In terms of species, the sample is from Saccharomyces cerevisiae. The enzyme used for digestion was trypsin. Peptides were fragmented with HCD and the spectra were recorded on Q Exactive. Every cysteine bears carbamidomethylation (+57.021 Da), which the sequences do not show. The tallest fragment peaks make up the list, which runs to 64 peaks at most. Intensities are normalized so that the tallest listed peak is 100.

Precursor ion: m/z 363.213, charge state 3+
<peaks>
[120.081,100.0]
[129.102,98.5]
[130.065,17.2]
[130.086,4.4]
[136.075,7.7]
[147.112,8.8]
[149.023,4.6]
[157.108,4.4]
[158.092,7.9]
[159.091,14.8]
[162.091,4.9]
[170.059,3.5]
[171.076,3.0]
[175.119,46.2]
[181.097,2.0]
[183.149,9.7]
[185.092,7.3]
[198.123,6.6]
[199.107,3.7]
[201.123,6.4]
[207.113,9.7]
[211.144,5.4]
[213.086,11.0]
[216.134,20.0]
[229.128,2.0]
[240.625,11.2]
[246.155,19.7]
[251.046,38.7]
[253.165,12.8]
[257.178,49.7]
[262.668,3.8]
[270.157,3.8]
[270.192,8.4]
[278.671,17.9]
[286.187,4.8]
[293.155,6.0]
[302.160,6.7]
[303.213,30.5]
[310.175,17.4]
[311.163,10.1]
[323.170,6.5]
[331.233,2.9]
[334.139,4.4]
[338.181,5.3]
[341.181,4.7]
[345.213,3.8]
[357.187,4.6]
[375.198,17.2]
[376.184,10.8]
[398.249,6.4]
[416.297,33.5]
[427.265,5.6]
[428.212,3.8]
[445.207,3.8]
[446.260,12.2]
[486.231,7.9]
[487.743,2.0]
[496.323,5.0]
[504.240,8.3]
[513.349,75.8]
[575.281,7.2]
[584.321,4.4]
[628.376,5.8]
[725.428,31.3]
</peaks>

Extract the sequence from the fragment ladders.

The neutral mass calculated from the precursor m/z 363.213 and charge 3+ is 1086.617 Da.

y ladder (C-terminus first), start = water + proton (19.018):
y1 175.119: +156.101 = R
y2 303.213: +128.094 = K
y3 416.297: +113.084 = L/I
y4 513.349: +97.052 = P
y5 628.376: +115.027 = D
y6 725.428: +97.052 = P
MH+ - last y ion: 362.20 = a gap of unknown composition

Putting the steps together: {362.20}PDPLKR. This is not a full sequence. L = Leu or Ile.

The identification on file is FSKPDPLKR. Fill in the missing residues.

- FSK: calculated 362.195, observed 362.20
The peptide's calculated mass is 1086.619 Da.

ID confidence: near certain
Fragment matches:
immonium F	120.081
y4	513.349
y4^2	257.178
y1	175.119
y3	416.297
y6	725.428
y2	303.213
SK internal	216.134
PD internal	213.086
PL-CO internal	183.149
a2	207.113
y1-NH3	158.092
PD-CO internal	185.092
b5	575.281
SK-H2O internal	198.123
y5	628.376
y7^2	427.265
PL internal	211.144
y4-NH3	496.323
y2-NH3	286.187
KPD internal	341.181
y1-H2O	157.108
SKPD internal	428.212